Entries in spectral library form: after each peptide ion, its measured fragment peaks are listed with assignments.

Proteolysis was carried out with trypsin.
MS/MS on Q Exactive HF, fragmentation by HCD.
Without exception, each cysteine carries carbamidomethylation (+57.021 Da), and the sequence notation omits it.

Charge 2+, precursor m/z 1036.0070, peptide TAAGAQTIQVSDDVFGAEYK
173.092 / 147 = b2
212.103 / 108
283.141 / 103 = b4-18
301.149 / 95 = b4
310.176 / 209 = y2
328.162 / 106 = AGAQ internal
354.177 / 197 = b5-18
372.186 / 164 = b5
439.217 / 160 = y3
453.249 / 112
482.230 / 134 = b6-18
565.277 / 104
567.275 / 347 = y5
583.286 / 263 = b7-18
601.290 / 100 = b7
678.357 / 115
696.367 / 181 = b8-18
714.344 / 458 = y6
813.404 / 95 = y7
841.413 / 98 = y15-18^2
928.426 / 147 = y8
929.457 / 116
941.473 / 103
941.952 / 106
1018.509 / 94
1026.989 / 157 = parent-18^2
1043.463 / 130 = y9
1068.533 / 126
1130.495 / 999 = y10
1157.580 / 113
1229.571 / 489 = y11
1339.614 / 99 = y12-18
1340.597 / 429 = y12-17
1357.630 / 812 = y12
1470.712 / 582 = y13
1472.683 / 122
1571.755 / 537 = y14
1682.773 / 153 = y15-17
1699.804 / 180 = y15
1700.829 / 195
Confidence: very strong